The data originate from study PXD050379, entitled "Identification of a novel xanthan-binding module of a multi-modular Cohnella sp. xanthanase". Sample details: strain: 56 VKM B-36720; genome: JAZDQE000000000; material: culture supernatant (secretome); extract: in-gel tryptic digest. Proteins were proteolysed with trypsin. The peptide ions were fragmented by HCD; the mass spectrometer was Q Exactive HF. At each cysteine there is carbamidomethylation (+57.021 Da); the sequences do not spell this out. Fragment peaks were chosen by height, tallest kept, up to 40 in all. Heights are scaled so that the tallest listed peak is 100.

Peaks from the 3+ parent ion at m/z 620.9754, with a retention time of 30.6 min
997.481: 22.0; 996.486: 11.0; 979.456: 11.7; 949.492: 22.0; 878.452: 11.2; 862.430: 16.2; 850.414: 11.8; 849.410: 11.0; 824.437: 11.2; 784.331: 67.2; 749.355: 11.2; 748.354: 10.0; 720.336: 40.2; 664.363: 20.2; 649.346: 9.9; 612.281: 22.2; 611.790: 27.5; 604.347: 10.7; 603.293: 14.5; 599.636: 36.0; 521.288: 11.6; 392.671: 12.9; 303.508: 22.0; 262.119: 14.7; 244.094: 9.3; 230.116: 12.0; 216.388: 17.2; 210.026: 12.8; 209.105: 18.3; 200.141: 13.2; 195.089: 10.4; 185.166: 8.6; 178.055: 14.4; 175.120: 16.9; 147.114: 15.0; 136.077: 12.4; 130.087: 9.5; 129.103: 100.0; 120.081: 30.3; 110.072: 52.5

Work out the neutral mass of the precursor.
That works out to 1859.904 Da: (m/z − 1.00728) × 3.

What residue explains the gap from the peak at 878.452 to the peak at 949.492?
The gap is 71.040, which matches alanine (A), residue mass 71.037.

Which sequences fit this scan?
- HGINVQASAAKPYSM[Oxidation]DR | 99%

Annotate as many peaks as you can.
175.120 [y1], 784.331 [y6], 392.671 [y6++], 862.430 [y16++], 195.089 [b2], 521.288 [b5], 649.346 [b6], 878.452 [b9], 949.492 [b10], 720.336 [y6-CH4SO], 230.116 [internal-ASA], 110.072 [imm(H)], 136.077 [imm(Y)]

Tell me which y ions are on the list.
y1, y6 and y16.